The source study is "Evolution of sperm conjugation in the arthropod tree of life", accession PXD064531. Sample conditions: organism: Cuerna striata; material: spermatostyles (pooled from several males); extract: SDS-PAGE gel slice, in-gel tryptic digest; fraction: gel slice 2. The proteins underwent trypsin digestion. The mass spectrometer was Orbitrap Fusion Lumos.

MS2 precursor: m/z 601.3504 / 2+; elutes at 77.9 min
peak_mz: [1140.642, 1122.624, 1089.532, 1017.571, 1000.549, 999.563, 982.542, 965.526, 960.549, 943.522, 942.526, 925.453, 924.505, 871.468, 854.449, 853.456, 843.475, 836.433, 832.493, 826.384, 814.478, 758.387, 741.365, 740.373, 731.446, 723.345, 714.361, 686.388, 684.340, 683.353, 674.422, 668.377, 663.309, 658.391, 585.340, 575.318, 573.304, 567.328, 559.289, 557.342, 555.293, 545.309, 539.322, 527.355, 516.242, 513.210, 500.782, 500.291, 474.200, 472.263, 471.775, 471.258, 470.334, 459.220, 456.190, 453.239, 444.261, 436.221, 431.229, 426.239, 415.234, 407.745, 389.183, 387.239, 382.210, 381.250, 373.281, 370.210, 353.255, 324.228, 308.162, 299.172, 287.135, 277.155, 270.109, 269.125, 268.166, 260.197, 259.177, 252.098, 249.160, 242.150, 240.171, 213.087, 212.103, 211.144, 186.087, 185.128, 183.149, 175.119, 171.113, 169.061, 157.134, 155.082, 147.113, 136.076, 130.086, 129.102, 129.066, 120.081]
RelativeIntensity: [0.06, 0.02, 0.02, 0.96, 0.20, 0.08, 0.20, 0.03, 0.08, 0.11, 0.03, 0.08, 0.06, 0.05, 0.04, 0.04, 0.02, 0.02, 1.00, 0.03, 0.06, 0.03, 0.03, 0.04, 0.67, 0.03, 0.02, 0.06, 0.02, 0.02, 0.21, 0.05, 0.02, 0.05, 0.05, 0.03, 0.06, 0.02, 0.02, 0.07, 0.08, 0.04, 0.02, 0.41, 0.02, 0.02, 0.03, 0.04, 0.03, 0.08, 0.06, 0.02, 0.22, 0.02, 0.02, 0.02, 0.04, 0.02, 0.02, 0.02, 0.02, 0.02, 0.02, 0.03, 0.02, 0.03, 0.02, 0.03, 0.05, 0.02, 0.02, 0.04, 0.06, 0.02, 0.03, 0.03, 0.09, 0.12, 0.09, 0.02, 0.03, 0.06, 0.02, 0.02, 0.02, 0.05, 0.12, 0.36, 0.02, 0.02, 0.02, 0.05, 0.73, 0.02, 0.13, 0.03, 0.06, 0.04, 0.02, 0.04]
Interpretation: ALGQTGFGPLIK, probability 0.99
Molecular formula: C56H92N14O15
Calculated mass: 1200.6867 Da
Backbone bonds with an ion: 10 of 11
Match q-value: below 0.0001
Residues whose order the peaks leave open: A1-L2
Fragment annotation:
- 147.113: y1
- 260.197: y2
- 373.281: y3
- 470.334: y4
- 527.355: y5
- 674.422: y6
- 731.446: y7
- 832.493: y8
- 960.549: y9
- 1017.571: y10
- 185.128: b2
- 242.150: b3
- 370.210: b4
- 471.258: b5
- 129.102: y1-H2O
- 130.086: y1-NH3
- 814.478: y8-H2O
- 407.745: y8-H2O(2+)
- 943.522: y9-NH3
- 471.775: y9-H2O(2+)
- 472.263: y9-NH3(2+)
- 999.563: y10-H2O
- 1000.549: y10-NH3
- 500.782: y10-NH3(2+)
- 714.361: b8-H2O
- 157.134: a2
- 155.082: internal GP
- 171.113: internal LG
- 183.149: internal PL-CO
- 186.087: internal GQ
- 211.144: internal PL
- 268.166: internal GPL
- 269.125: internal GQT-H2O
- 287.135: internal GQT
- 299.172: internal LGQ
- 324.228: internal PLI
- 381.250: internal GPLI
- 415.234: internal FGPL
- 120.081: immonium F